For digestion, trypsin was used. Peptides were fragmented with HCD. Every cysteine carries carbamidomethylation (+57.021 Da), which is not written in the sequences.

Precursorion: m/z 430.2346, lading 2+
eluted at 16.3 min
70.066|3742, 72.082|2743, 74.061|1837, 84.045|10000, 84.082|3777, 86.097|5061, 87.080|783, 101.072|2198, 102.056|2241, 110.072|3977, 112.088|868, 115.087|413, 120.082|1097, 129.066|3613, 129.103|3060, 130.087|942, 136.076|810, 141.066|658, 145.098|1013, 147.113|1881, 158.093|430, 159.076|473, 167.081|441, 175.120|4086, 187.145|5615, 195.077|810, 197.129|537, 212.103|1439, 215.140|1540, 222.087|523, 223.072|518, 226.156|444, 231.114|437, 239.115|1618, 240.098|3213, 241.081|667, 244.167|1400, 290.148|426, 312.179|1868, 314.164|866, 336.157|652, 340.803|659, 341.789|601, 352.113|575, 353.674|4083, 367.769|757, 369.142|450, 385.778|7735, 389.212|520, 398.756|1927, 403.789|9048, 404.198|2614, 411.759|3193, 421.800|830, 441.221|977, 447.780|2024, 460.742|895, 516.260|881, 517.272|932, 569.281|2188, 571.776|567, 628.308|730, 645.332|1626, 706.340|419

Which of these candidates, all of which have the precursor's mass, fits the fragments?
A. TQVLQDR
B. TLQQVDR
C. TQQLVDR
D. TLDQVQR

B fits best.

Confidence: firm
Matched peaks:
* 175.120 = y1+
* 290.148 = y2+
* 389.212 = y3+
* 517.272 = y4+
* 645.332 = y5+
* 215.140 = b2+
* 158.093 = y1-NH3+
* 628.308 = y5-NH3+
* 314.164 = y5-H2O++
* 197.129 = b2-H2O+
* 74.061 = a1+
* 187.145 = a2+
* 72.082 = imm V
* 84.045 = imm Q-NH3
* 86.097 = imm L/I
* 101.072 = imm Q
* 112.088 = imm R-NH3